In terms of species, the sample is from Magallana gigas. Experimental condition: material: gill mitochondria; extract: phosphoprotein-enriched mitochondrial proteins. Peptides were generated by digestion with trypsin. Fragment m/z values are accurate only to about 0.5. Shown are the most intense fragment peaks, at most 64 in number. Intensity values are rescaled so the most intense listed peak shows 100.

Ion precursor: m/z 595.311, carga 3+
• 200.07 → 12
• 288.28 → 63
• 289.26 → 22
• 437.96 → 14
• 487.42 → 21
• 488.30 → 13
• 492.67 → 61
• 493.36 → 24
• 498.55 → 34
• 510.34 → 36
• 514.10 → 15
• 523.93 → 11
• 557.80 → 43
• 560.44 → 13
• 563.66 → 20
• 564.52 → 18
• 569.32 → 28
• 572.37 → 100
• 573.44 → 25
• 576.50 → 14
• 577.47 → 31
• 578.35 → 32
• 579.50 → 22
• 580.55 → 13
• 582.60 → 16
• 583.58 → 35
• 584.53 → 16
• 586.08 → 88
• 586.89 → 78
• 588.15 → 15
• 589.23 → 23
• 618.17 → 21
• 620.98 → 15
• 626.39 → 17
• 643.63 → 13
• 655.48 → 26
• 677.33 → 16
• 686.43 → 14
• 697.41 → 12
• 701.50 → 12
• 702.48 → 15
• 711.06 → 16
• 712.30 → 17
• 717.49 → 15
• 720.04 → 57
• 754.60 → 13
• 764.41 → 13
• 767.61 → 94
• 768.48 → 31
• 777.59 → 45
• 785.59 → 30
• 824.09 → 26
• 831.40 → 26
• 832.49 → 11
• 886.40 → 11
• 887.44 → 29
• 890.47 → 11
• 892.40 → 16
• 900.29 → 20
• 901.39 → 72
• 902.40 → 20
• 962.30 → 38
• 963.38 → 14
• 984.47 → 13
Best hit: HIYSYIDEHQLPLR
How sure: probable, 90%
Runners-up: -
PTMs: none
Chemical formula: C82H122N22O23
Calculated monoisotopic mass: 1782.9053 Da
Share of listed intensity explained: 17%
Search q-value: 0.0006
Neutral mass: 1782.911 Da
Fragment ions:
- 288.28: y2
- 437.96: b7-H2O^2+ or y7-H2O^2+
- 498.55: y4
- 626.39: y5
- 767.61: y12^2+
- 777.59: b6
- 824.09: y13^2+